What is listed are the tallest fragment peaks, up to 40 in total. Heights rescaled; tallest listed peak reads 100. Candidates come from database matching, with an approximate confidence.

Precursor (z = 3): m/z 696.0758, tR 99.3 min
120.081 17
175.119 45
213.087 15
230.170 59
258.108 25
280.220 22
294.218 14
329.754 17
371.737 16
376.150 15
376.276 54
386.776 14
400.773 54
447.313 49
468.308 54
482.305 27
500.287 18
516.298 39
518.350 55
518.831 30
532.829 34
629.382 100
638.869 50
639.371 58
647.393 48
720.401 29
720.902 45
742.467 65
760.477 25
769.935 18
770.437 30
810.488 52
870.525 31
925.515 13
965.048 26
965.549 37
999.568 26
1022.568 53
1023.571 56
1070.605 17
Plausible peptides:
#1 [TMT6plex]-K[TMT6plex]VNYTPDYVFLLR, probability 99%
Modified residues: a TMT 6/10/11-plex tag on the N-terminus and a TMT 6/10/11-plex tag on K1
Theoretical neutral mass: 2085.2028 Da
Share of listed intensity explained: 46%
Cleavages seen: 9 of 12
Source protein: Clathrin heavy chain (Chc, P29742)
Location: 508-520
Species: Drosophila melanogaster
Observed mass: 2085.206 Da
Peak annotations:
| m/z | ion |
|---|---|
| 120.081 | imm(F) |
| 175.119 | y1 |
| 230.170 | cleaved tag |
| 294.218 | b1²⁺ |
| 376.150 | int. PDY |
| 400.773 | b3²⁺ |
| 482.305 | b4²⁺ |
| 532.829 | b5²⁺ |
| 638.869 | b7²⁺ |
| 639.371 | b7²⁺+i |
| 720.401 | b8²⁺ |
| 720.902 | b8²⁺+i |
| 769.935 | b9²⁺ |
| 770.437 | b9²⁺+i |
| 810.488 | y6 |
| 925.515 | y7 |
| 1022.568 | y8 |
| 1023.571 | y8+i |

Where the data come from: The sample analysed here came from Drosophila melanogaster. Sample conditions: run type: fraction series; strain: w1118; material: thorax (skeletal muscle), male; mixed conditions: age 1 week and 8 weeks; fraction: 12. Protease used: trypsin. Data were collected with HCD fragmentation on Orbitrap Fusion.